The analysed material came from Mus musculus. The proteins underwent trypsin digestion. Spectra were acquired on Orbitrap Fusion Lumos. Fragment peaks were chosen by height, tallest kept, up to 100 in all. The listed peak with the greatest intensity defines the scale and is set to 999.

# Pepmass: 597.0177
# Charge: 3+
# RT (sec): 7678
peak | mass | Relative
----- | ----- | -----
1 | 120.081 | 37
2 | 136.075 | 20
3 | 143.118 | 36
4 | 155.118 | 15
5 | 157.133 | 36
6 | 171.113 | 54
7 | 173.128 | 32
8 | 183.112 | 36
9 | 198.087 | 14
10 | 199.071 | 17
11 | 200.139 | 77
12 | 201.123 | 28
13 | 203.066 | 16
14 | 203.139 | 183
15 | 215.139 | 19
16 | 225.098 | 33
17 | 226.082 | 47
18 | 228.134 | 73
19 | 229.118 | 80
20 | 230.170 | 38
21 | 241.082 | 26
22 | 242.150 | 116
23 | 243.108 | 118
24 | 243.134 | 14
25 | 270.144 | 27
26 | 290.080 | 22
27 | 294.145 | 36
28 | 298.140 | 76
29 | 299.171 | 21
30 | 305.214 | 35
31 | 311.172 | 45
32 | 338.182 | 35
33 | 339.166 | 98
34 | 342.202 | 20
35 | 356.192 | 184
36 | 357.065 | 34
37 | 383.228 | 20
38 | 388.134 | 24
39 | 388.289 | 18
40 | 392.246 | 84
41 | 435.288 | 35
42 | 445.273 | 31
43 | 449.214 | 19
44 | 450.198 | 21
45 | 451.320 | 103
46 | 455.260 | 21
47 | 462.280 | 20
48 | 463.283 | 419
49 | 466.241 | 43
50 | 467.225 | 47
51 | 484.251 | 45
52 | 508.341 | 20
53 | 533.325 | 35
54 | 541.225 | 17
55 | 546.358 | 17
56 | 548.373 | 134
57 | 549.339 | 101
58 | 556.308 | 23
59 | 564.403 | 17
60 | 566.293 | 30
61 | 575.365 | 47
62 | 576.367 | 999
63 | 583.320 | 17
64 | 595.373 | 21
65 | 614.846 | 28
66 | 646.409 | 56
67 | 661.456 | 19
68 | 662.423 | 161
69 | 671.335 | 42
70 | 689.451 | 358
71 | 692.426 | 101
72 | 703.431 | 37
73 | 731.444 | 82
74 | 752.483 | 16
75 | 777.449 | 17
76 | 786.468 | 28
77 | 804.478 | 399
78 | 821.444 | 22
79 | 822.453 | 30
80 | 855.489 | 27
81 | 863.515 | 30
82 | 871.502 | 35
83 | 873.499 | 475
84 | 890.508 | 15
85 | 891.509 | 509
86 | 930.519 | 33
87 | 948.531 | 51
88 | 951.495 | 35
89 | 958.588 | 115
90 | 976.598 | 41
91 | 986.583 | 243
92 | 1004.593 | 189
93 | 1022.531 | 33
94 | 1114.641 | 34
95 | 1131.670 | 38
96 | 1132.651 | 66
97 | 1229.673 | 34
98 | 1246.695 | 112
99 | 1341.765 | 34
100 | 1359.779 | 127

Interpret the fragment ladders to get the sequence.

The neutral mass calculated from the precursor m/z 597.0177 and charge 3+ is 1788.031 Da.

b series, reading in from the N-terminus, initial value a proton (1.007):
b1 392.246: +391.239 = S with the terminal +304.21
b2 463.283: +71.037 = A
b3 576.367: +113.084 = L/I
b4 689.451: +113.084 = L/I
b5 804.478: +115.027 = D
b6 891.509: +87.031 = S
b7 1004.593: +113.084 = L/I
b8 1132.651: +128.058 = Q
b9 1246.695: +114.044 = N
b10 1359.779: +113.084 = L/I
MH+ minus water minus the last b ion: 411.25 = an unassigned stretch

These steps get as far as (+304.21)-SALLDSLQNL[gap 411.25], leaving the gaps open. Any L could be I.

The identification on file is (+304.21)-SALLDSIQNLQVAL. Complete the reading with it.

411.25 Da is QVAL, whose residues add up to 411.248.
The peptide's calculated mass is 1788.032 Da.

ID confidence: very strong
Assignments:
143.12 int(VA-CO)
171.11 int(VA)
173.13 int(SI-CO)
183.11 int(SI-H2O)
200.14 int(NL-CO)
201.12 int(SI)
203.07 int(DS)
203.14 y2
228.13 int(NL)
229.12 int(LD)
242.15 int(IQ)
243.11 int(QN)
299.17 int(QVA)
305.21 tag ion
342.20 int(LLD)
356.19 int(IQN)
392.25 b1
435.29 a2
445.27 b2-H2O
455.26 int(NLQV)
463.28 b2
484.25 int(QNLQ)
548.37 a3
576.37 b3
661.46 a4
689.45 b4
786.47 b5-H2O
804.48 b5
863.52 a6
873.50 b6-H2O
891.51 b6
976.60 a7
986.58 b7-H2O
1004.59 b7
1114.64 b8-H2O
1132.65 b8
1229.67 b9-NH3
1246.70 b9
1341.77 b10-H2O
1359.78 b10